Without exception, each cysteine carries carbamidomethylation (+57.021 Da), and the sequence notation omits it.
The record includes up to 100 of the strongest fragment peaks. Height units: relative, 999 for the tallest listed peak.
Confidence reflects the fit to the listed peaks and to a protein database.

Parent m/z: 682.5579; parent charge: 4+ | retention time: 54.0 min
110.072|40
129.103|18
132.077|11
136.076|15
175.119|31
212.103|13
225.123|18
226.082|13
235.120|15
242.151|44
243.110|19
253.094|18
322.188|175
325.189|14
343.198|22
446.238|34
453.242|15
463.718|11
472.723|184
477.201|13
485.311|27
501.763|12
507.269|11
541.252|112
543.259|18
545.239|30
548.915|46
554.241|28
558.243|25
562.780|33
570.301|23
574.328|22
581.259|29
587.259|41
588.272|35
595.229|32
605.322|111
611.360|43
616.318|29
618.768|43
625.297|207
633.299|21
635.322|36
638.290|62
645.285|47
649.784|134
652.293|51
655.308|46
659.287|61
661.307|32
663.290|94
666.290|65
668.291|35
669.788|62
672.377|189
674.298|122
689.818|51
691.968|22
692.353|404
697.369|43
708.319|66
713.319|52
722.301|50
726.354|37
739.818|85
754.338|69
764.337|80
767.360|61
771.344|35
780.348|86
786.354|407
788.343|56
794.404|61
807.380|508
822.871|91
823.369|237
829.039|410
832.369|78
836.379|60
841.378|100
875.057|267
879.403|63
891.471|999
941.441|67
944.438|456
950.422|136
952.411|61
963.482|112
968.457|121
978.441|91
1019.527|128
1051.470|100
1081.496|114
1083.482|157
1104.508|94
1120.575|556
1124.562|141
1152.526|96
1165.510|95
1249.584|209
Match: NQQGARPTDDHEEPAHHDSPFWR (confident, 99%)
Modified residues: none
Formula: C116H163N39O39
Calculated mass: 2726.1970 Da
Backbone bonds with an ion: 15 of 22
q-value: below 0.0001
Protein match: ribose-phosphate diphosphokinase (BN1205_087410, B9QPX7)
Protein's organism: Toxoplasma gondii
Observed mass: 2726.202 Da
Marked peaks: {"110.072": "immonium H", "175.119": "y1", "226.082": "b2-NH3", "243.110": "b2", "253.094": "internal DH", "463.718": "y7-H2O++", "472.723": "y7++", "541.252": "y8++", "548.915": "y13+++", "558.243": "internal PAHHD", "587.259": "y14+++", "605.322": "y4", "625.297": "y10++", "659.287": "y16+++", "666.290": "b12-H2O++", "689.818": "y11++", "692.353": "y5", "739.818": "b13++", "754.338": "y12++", "786.354": "y20+++", "788.343": "b14++", "807.380": "y6", "822.871": "y13++", "829.039": "y21+++", "944.438": "y7", "952.411": "b17-NH3++", "968.457": "b9", "1081.496": "y8", "1083.482": "b10", "1152.526": "y9", "1249.584": "y10"}
Looks chimeric with: IQTQPGYANTLR/2 at m/z 681.36, with b2 242.151, b3 343.198, y5 574.328, y8 891.471, y9 1019.527, y10 1120.575

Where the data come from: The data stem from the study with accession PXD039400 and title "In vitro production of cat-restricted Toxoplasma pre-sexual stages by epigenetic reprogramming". Species in the dataset: Homo sapiens and Toxoplasma gondii RH. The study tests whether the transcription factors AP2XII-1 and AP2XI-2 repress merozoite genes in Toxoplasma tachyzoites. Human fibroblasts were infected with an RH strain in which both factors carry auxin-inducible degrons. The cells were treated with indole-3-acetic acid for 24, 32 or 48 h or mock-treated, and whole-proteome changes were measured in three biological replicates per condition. Recorded for this sample: strain: RH AP2XII-1 mAID / AP2XI-2 mAID; material: infected human foreskin fibroblast cells; genotype: AP2XII-1 and AP2XI-2 conditional double knockdown (auxin-inducible degron); treatment: indole-3-acetic acid (AP2 depletion); time: 48 h; medium: DMEM with 10% fetal bovine serum. For digestion, trypsin was used. Mass spectrometer: Q Exactive HF.